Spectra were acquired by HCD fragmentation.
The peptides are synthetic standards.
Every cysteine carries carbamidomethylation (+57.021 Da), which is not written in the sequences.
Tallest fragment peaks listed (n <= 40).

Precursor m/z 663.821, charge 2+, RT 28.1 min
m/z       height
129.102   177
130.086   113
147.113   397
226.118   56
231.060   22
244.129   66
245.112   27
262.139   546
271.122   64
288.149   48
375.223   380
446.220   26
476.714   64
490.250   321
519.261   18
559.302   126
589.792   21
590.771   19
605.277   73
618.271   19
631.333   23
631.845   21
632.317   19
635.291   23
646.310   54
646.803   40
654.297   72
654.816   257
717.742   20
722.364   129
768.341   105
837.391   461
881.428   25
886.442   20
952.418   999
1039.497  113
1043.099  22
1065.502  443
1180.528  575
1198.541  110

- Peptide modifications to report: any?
  The answer is no.

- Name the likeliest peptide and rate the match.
  MRSALYDDIDK 0.99

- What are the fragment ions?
  y1-18: 129.102
y1-17: 130.086
y1: 147.113
internal DD: 231.060
y2-18: 244.129
y2-17: 245.112
y2: 262.139
b2-17: 271.122
b2: 288.149
y3: 375.223
b4: 446.220
b8^2: 476.714
y4: 490.250
b5: 559.302
y10-17^2: 589.792
b10^2: 590.771
y5: 605.277
prec-18^2: 654.816
b6: 722.364
y6: 768.341
b7: 837.391
y7: 881.428
b8: 952.418
y9: 1039.497
b9: 1065.502
b10: 1180.528

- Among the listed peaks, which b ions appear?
  b2, b4, b5, b6, b7, b8, b9 and b10.

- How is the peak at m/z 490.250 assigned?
  The ion observed at m/z 490.250 is y4. It represents the last 4 residues (DIDK), charge 1+.

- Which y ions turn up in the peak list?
  y1, y2, y3, y4, y5, y6, y7 and y9.